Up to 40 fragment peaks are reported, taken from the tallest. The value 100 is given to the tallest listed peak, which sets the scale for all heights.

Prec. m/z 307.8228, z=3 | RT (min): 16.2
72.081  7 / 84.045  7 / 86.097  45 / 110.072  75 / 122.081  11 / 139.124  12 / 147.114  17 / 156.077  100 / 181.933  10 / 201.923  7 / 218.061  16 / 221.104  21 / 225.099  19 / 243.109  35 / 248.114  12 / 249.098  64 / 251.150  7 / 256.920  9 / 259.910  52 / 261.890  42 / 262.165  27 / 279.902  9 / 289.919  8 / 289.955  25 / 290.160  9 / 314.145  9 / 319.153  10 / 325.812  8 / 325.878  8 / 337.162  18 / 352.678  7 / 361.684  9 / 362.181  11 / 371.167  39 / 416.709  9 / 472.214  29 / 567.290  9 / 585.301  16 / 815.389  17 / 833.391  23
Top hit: AQHLTGASH (prob. 99%)
Modified residues: none
Calculated monoisotopic mass: 920.4464 Da
Explained intensity: 54%
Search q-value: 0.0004
Protein match: Ectopic P granules protein 5 homolog (EPG5, Q9HCE0)
Protein positions: 1108-1116
Organism: Homo sapiens
Observed mass: 920.447 Da
Peak annotations: imm Q-NH3 84.045; imm L/I 86.097; imm H 110.072; y1 156.077; y2-H2O 225.099; y2 243.109; internal HL 251.150; y3 314.145; b3-H2O 319.153; b3 337.162; y7-H2O^2 352.678; y7^2 361.684; y4 371.167; y8-H2O^2 416.709; y5 472.214; y6-H2O 567.290; y6 585.301; y8-NH3 833.391

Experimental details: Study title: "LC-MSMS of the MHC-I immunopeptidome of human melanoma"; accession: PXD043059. Species of origin: Homo sapiens. Protease treatment was omitted before the peptides were measured. MS/MS acquired on orbitrap.